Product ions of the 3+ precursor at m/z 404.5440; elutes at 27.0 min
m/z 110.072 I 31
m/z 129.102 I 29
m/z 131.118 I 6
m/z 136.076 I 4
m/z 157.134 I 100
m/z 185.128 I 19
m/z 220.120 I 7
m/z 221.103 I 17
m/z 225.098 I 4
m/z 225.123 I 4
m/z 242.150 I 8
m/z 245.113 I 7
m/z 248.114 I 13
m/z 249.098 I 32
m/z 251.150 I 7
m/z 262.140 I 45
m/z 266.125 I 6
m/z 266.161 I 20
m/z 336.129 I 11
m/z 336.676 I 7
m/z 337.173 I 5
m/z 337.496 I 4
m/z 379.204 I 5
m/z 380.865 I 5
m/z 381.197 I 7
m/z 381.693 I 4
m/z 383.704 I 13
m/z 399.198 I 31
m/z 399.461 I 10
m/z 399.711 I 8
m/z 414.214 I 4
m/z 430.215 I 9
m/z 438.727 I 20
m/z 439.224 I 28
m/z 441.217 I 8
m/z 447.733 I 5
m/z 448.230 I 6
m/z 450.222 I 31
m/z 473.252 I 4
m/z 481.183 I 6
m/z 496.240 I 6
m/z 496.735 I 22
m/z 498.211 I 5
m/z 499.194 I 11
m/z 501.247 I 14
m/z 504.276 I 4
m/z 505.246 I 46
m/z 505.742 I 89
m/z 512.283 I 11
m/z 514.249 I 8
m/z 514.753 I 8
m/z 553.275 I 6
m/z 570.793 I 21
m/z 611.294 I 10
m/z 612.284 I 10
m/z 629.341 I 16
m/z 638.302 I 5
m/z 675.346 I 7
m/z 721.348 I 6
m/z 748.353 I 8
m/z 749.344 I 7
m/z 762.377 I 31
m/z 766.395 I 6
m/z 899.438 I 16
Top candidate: ALQHSYLHKD
Match probability: 99%
PTMs: none
Molecular formula: C54H82N16O16
Share of listed intensity explained: 62%
Source protein: Cyclin-dependent kinase 4 (CDK4, P11802)
Organism: Homo sapiens
Observed mass: 1210.610 Da
What each peak is: H immonium at 110.072 | Y immonium at 136.076 | a2+ at 157.134 | b2+ at 185.128 | internal HS at 225.098 | internal LQ at 242.150 | y2-NH3+ at 245.113 | internal LH at 251.150 | y2+ at 262.140 | internal QH at 266.125 | internal HK at 266.161 | y9+++ at 380.865 | y9+++ isotope at 381.197 | y6++ at 381.693 | y3+ at 399.198 | internal YLH at 414.214 | y7-H2O++ at 441.217 | y7++ at 450.222 | internal HSYL at 501.247 | y8-H2O++ at 505.246 | y8-NH3++ at 505.742 | y4+ at 512.283 | y8++ at 514.249 | y8++ isotope at 514.753 | y9++ at 570.793 | y5+ at 675.346 | y6+ at 762.377 | y7+ at 899.438

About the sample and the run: Species sampled: Homo sapiens. Note that fragmentation was by HCD.